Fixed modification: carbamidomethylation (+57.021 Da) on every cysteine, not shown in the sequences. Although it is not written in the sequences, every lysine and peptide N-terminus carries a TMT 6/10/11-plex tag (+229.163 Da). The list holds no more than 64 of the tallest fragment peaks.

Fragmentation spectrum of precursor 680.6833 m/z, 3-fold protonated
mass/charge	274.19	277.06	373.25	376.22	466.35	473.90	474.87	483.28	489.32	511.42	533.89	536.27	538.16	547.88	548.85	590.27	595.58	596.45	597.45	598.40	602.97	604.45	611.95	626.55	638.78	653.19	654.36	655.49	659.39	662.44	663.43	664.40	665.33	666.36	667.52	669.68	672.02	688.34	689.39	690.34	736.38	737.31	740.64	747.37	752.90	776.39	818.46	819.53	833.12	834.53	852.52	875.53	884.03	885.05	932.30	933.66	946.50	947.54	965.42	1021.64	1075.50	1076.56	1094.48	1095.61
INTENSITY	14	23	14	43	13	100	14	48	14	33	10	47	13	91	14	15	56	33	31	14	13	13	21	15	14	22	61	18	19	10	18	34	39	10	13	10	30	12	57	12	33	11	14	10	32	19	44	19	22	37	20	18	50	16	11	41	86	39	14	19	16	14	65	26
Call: VTCVEM[+15.9949]EPLAEYVVR
Certainty: very high
Mods: oxidation on M6; Chemical formula: C86[13C]4H147N20[15N]O28S2; Theoretical neutral mass: 2039.0270 Da; Cleavages seen: 11 of 14; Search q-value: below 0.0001; Organism: Homo sapiens; Neutral mass: 2039.028 Da; Residues whose order the peaks leave open: V1-C3, P8-L9
Assigned peaks:
274.19 → y2
373.25 → y3
473.90 → y8^2
536.27 → y4
547.88 → b7^2
590.27 → b3
602.97 → y10-H2O^2
611.95 → y10^2
665.33 → y5
666.36 → y5 13C
688.34 → b10^2
689.39 → b4
690.34 → b4 13C
736.38 → y6
737.31 → y6 13C
752.90 → b11^2
818.46 → b5
819.53 → b5 13C
834.53 → b12^2
884.03 → b13^2
933.66 → b14^2
946.50 → y8
947.54 → y8 13C
965.42 → b6
1075.50 → y9
1094.48 → b7
1095.61 → b7 13C

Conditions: Derived from Homo sapiens. Digestion protease: trypsin. Instrument = Orbitrap Fusion; fragmentation = CID. Low-resolution MS/MS; allow 0.5 m/z on fragment masses.